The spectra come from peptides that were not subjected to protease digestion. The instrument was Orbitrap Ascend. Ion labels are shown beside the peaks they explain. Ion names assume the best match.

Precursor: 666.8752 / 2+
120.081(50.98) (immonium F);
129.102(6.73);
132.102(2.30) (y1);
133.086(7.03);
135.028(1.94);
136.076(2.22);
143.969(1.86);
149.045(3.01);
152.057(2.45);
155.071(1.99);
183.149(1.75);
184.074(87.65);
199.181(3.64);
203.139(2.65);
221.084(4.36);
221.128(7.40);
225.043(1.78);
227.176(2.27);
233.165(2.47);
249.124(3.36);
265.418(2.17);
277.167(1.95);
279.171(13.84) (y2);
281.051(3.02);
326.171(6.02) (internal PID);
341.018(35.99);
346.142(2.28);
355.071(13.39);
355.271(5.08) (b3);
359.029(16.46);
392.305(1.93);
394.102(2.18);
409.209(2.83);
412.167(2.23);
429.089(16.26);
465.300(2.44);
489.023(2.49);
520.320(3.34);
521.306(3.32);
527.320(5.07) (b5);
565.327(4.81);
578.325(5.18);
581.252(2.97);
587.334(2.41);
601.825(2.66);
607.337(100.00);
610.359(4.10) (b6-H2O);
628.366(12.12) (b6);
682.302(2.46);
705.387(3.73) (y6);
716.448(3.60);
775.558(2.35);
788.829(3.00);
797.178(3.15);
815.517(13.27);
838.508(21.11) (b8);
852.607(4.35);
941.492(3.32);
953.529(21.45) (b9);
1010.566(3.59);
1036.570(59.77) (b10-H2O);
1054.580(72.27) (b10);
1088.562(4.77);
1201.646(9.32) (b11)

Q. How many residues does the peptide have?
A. 12 residues long.

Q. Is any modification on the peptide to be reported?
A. No, none to report.

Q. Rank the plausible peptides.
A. KLIGDTPIDTFL (0.99)